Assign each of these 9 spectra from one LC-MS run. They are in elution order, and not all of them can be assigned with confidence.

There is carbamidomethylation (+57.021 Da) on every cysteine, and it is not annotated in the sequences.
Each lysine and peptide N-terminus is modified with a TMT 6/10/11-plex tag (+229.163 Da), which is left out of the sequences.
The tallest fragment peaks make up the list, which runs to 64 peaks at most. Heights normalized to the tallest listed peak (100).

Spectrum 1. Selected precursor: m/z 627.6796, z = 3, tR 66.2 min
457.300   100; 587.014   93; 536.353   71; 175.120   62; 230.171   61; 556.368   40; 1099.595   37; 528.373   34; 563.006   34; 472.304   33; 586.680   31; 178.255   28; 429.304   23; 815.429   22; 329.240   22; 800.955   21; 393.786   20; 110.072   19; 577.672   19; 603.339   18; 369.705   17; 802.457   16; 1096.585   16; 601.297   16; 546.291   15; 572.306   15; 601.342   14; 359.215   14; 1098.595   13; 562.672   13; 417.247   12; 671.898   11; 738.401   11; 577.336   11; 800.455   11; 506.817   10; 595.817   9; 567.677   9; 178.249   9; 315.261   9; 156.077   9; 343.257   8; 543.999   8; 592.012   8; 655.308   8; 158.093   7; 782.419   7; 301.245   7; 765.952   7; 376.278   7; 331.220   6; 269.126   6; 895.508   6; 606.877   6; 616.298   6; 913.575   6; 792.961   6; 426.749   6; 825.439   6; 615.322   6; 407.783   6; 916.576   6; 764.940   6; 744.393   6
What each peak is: nothing assigned
ID: not identified
Measured neutral mass: 1880.017 Da

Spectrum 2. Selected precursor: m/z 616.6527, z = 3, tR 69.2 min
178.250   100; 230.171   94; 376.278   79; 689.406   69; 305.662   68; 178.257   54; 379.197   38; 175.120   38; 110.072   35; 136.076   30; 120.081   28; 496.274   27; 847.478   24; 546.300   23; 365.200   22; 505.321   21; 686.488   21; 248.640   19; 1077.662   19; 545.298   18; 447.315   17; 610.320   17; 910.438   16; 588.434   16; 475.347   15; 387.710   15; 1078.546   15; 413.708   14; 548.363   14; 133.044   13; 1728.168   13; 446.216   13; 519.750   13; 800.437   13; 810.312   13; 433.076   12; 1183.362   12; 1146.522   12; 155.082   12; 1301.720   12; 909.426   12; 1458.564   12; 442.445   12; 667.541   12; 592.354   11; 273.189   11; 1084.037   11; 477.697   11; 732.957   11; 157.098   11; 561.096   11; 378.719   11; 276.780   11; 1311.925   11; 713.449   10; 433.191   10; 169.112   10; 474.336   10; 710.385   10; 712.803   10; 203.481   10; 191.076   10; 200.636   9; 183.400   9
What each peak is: 230.171 whole tag; 376.278 y1; 689.406 y4; 305.662 b3++; 379.197 b4++; 110.072 imm H; 120.081 imm F; 496.274 b2; 505.321 y2; 248.640 b2++; 610.320 b3; 133.044 imm C(cam); 800.437 y5-H2O; 592.354 y3
ID: EHNFCIEPSEK
Posterior probability: 0.95
Also possible: n/a
Protein's organism: Desulfitobacterium hafniense; Measured neutral mass: 1846.936 Da

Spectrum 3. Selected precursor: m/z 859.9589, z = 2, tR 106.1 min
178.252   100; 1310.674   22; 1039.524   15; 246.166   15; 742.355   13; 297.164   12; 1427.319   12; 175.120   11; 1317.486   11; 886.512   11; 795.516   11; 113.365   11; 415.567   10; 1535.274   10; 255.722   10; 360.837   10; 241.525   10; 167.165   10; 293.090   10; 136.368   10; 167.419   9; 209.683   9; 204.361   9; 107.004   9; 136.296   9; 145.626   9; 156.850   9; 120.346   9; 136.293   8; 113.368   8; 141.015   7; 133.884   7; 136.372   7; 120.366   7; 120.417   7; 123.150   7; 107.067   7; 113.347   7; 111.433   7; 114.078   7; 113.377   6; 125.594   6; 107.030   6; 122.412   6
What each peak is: nothing assigned
ID: none found
Measured neutral mass: 1717.903 Da

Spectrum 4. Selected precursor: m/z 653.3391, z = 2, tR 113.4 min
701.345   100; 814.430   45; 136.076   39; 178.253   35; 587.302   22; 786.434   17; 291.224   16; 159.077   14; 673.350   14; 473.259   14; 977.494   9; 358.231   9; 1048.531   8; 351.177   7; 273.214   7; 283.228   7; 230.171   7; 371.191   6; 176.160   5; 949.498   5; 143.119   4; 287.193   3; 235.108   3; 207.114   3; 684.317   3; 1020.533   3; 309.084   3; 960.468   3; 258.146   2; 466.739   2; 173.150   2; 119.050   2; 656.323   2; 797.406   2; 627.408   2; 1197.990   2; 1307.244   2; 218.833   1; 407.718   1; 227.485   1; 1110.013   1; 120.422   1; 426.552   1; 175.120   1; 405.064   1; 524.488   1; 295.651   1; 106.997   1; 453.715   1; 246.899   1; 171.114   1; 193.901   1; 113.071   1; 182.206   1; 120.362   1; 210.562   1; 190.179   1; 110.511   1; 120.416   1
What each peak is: nothing assigned
ID: no reliable match
Measured neutral mass: 1304.664 Da

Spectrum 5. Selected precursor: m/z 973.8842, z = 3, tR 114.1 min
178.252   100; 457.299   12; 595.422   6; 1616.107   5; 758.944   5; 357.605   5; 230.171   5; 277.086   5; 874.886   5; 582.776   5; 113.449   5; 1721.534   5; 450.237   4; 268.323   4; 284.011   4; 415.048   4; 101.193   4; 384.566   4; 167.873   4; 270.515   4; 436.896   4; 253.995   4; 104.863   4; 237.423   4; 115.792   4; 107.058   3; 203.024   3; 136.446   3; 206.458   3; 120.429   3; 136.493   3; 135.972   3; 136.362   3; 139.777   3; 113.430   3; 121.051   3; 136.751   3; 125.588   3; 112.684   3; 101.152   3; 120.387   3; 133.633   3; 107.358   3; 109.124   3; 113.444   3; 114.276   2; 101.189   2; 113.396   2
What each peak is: nothing assigned
ID: not identified
Measured neutral mass: 2918.631 Da

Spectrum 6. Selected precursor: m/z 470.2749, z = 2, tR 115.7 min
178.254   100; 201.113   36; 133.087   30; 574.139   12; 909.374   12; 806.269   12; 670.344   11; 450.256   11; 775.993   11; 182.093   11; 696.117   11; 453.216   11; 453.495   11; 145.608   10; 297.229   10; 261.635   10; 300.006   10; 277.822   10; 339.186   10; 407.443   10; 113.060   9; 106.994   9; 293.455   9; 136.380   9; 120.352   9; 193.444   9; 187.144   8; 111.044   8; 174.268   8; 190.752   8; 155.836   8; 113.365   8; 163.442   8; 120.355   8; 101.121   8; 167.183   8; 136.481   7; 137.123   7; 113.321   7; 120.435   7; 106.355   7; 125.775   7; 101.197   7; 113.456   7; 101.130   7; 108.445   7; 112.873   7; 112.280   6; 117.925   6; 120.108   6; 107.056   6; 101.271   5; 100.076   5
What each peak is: nothing assigned
ID: no confident match
Measured neutral mass: 938.535 Da

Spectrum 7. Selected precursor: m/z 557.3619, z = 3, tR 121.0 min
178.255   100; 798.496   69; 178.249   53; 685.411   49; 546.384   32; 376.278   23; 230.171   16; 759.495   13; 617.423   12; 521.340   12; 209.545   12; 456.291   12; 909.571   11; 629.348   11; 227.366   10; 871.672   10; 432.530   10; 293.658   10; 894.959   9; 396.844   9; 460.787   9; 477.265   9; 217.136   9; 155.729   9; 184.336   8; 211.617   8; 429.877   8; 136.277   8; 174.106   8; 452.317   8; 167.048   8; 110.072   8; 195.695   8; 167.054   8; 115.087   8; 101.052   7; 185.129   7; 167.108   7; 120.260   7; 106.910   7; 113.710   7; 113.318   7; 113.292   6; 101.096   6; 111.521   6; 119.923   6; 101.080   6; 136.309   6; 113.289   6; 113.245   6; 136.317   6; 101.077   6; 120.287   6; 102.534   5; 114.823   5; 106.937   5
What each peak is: 798.496 b5; 685.411 b4; 546.384 y3; 376.278 y1; 230.171 whole tag; 759.495 y6; 617.423 y4
ID: QVIDILAAAGLK
Posterior probability: 0.90
Also possible: n/a
Protein's organism: Desulfitobacterium hafniense; Measured neutral mass: 1669.064 Da

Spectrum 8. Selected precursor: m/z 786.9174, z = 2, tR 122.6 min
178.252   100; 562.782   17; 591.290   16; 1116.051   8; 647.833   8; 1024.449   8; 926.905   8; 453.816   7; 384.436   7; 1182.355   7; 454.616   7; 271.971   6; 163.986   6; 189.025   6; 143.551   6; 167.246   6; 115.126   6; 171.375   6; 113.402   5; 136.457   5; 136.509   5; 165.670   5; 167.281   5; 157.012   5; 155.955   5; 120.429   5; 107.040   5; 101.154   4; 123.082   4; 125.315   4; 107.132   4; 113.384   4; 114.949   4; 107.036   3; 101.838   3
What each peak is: nothing assigned
ID: no peptide assigned
Measured neutral mass: 1571.820 Da

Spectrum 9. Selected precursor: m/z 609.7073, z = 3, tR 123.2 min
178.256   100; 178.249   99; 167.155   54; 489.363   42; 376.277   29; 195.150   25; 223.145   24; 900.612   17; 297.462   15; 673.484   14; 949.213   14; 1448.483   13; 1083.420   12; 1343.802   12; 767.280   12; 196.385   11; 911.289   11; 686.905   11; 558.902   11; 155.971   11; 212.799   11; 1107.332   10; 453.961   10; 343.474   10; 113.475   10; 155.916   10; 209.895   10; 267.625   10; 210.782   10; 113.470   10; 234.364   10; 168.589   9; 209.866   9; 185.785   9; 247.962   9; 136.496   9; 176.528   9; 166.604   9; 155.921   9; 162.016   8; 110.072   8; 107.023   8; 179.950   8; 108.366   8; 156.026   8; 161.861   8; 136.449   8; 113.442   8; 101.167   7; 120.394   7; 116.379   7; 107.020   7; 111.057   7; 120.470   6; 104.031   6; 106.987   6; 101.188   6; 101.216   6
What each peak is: nothing assigned
ID: unknown
Measured neutral mass: 1826.100 Da

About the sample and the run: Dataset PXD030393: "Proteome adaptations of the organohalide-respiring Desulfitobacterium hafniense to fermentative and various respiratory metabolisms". Sample species: Desulfitobacterium hafniense DCB-2. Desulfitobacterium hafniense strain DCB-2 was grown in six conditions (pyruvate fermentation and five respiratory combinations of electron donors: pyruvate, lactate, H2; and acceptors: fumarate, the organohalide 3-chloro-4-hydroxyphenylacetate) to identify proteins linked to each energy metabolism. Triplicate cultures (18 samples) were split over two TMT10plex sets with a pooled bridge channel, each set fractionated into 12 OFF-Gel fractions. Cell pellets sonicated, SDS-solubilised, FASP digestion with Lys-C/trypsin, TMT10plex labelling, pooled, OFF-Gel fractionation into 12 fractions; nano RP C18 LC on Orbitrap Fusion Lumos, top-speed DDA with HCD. The sample: strain: DCB-2; material: cells; extract: OFF-Gel peptide fraction; fraction: 03. The digest was prepared with trypsin. For these measurements the instrument was Orbitrap Fusion Lumos and fragmentation was done by HCD.